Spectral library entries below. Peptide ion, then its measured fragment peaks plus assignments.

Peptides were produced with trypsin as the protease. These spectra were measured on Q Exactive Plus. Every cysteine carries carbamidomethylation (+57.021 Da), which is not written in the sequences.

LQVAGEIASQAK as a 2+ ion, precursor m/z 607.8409
<peaks>
84.045;10% [imm E-H2O],
84.081;11% [imm K-NH3],
86.097;100% [imm L/I],
87.056;2%,
97.387;4%,
100.076;4%,
101.071;3% [imm Q],
110.072;11%,
129.066;3% [AG internal],
129.103;20% [y1-H2O],
130.086;7% [y1-NH3],
131.118;26%,
136.076;37%,
145.097;17%,
147.113;18% [y1],
173.092;8%,
175.119;3%,
197.128;9%,
199.108;3%,
200.139;3% [y2-H2O],
201.123;4% [y2-NH3],
204.134;3%,
209.140;3%,
215.139;23% [EI-CO internal],
218.149;8% [y2],
225.123;28% [b2-NH3],
228.134;9% [QV internal],
242.150;84% [b2],
243.134;10% [EI internal],
275.172;3%,
279.133;23%,
300.155;3% [GEI internal],
329.181;3% [y3-NH3],
341.220;19% [b3],
341.255;3%,
343.234;3%,
380.185;3%,
402.689;3%,
433.240;11% [y4],
466.268;5%,
471.220;3%,
504.277;12% [y5],
542.295;9% [y11-H2O(2+)],
579.349;9%,
617.358;10% [y6],
728.364;4%,
746.397;3% [y7],
764.432;15% [b8-H2O],
803.427;34% [y8],
804.369;26%,
860.406;11%,
874.463;45% [y9],
879.456;20%,
973.529;62% [y10],
1042.517;11%,
1084.542;3%
</peaks>
Assignment confidence: 99%

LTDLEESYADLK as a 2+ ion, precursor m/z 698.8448
<peaks>
101.071;5%,
110.071;8%,
120.080;27%,
129.102;30% [y1-H2O],
130.086;9% [y1-NH3],
136.075;38% [imm Y],
142.122;20%,
143.081;6%,
147.112;24% [y1],
152.106;7%,
159.091;6%,
159.112;29%,
169.096;18%,
169.133;6%,
187.107;31%,
187.144;54% [a2],
189.087;8%,
197.128;19% [b2-H2O],
201.123;25% [DL-CO internal],
215.138;46% [b2],
229.118;6% [DL internal],
230.112;5%,
238.117;6%,
243.133;5% [LE internal],
256.128;20%,
258.109;8%,
260.196;42% [y2],
284.160;7%,
312.154;39% [b3-H2O],
330.164;54% [b3],
357.176;17%,
369.825;5%,
371.192;6%,
415.252;7%,
441.199;5%,
452.245;5%,
459.203;5% [TDLE internal],
460.274;6%,
462.252;19%,
504.266;7%,
553.288;6%,
591.297;19%,
625.316;22%,
696.355;25% [y6],
704.375;8%,
762.328;6%,
807.389;49% [y7-H2O],
825.400;54% [y7],
908.275;5%,
908.437;100%,
936.416;5% [y8-H2O],
954.442;51% [y8],
955.427;18%,
1021.522;27%,
1048.522;6%,
1067.520;16% [y9],
1068.509;7%,
1122.561;22%,
1123.551;6%,
1182.549;60% [y10],
1209.608;26%,
1210.594;8%,
1283.588;17% [y11],
1296.616;18%
</peaks>
Assignment confidence: 99%

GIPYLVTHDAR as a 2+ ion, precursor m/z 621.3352
<peaks>
86.097;28% [imm L/I],
97.387;2%,
110.071;5% [imm H],
120.080;4%,
129.102;5%,
136.075;13% [imm Y],
142.123;2%,
143.118;25% [a2],
147.113;4%,
171.112;2% [b2],
173.128;4% [VT-CO internal],
175.119;7% [y1],
185.164;3%,
187.143;8%,
197.128;6%,
200.139;10%,
201.123;5% [VT internal],
207.112;6%,
215.139;7%,
233.128;31% [PY-CO internal],
235.107;5%,
244.165;5%,
246.156;43% [y2],
246.180;2%,
261.122;34% [PY internal],
268.163;2% [b3],
277.154;2% [YL internal],
285.134;2%,
296.196;2%,
348.190;2%,
361.182;3% [y3],
374.206;21% [IPY internal],
397.213;2%,
406.225;8% [y7(2+)],
431.228;4% [b4],
445.278;2%,
473.276;5% [PYLV internal],
487.755;8% [y8(2+)],
498.240;10% [y4],
527.275;2% [y9-H2O(2+)],
528.289;2%,
536.282;100% [y9(2+)],
536.703;2%,
544.313;2% [b5],
565.796;2%,
599.288;30% [y5],
603.292;2%,
687.308;2%,
698.356;36% [y6],
708.305;2%,
786.367;2%,
811.440;36% [y7],
813.299;2%,
826.406;11%,
829.419;8%,
892.419;2%,
930.464;14%,
974.501;14% [y8],
1005.507;2%,
1013.419;3%,
1014.425;4%,
1029.515;8%,
1071.556;21% [y9],
1130.576;2%
</peaks>
Assignment confidence: 99%

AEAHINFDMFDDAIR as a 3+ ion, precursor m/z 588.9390
<peaks>
129.101;7%,
133.086;31%,
136.075;5%,
159.091;5%,
173.091;8% [a2],
175.118;32% [y1],
201.086;8% [b2],
215.139;6%,
263.100;7% [FD internal],
302.097;7% [DDA internal],
359.238;58% [y3],
378.193;7%,
409.181;23% [b4],
449.704;18% [b8(2+)],
457.758;5%,
458.258;19%,
468.218;7%,
474.266;58% [y4],
522.266;16% [b5],
636.311;30% [b6],
698.319;20%,
736.361;100% [y6],
783.376;9% [b7],
867.398;24% [y7],
898.401;71% [b8],
982.430;8% [y8],
1029.440;16% [b9]
</peaks>
Assignment confidence: 99%